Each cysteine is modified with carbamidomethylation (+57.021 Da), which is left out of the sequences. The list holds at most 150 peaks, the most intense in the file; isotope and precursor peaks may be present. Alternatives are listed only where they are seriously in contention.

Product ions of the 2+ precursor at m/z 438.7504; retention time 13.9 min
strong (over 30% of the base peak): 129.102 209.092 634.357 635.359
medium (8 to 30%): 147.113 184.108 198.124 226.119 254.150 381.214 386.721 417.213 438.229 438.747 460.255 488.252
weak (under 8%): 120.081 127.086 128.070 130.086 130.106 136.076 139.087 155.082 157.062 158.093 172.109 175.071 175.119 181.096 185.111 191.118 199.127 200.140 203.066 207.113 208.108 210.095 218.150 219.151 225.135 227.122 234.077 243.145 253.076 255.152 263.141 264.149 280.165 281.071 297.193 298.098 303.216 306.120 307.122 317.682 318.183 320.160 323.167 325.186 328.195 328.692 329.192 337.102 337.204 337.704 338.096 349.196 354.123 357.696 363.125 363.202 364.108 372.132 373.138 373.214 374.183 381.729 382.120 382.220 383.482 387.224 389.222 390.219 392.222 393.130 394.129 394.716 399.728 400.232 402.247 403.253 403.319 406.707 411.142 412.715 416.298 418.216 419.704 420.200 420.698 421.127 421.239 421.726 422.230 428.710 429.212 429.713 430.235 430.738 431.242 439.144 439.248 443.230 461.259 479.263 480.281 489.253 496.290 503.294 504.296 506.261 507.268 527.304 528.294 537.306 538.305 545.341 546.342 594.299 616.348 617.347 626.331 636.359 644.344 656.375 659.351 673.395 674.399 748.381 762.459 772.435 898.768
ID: NKPGVYAK [99%]
Chemical formula: C40H65N11O11
Calculated mass: 875.4865 Da
Share of listed intensity explained: 57%
Bond coverage: 7 of 7
Peak annotations: 147.113: y(1) | 218.150: y(2) | 381.214: y(3) | 480.281: y(4) | 537.306: y(5) | 634.357: y(6) | 317.682: y(6)^2 | 762.459: y(7) | 381.729: y(7)^2 | 243.145: b(2) | 496.290: b(5) | 659.351: b(6) | 129.102: y(1)-H2O | 130.086: y(1)-NH3 | 200.140: y(2)-H2O | 363.202: y(3)-H2O | 373.214: y(7)-NH3^2 | 225.135: b(2)-H2O | 226.119: b(2)-NH3 | 323.167: b(3)-NH3 | 479.263: b(5)-NH3 | 430.235: prec-NH3^2 | 254.150: int PGV | 320.160: int GVY | 417.213: int PGVY | 488.252: int PGVYA | 136.076: imm(Y) | 130.106: y(1)-H2O isotope | 219.151: y(2) isotope | 227.122: b(2)-NH3 isotope | 255.152: int PGV isotope | 318.183: y(6)^2 isotope | 382.220: y(3) isotope | 418.216: int PGVY isotope | 430.738: prec-NH3^2 isotope | 431.242: prec-NH3^2 2nd isotope | 489.253: int PGVYA isotope | 538.305: y(5) isotope | 635.359: y(6) isotope | 636.359: y(6) 2nd isotope

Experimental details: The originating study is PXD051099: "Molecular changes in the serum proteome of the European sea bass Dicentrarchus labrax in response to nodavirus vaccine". The sample is from Dicentrarchus labrax. Sample details: material: blood serum. The protease used was trypsin. The instrument used was Orbitrap Exploris 480.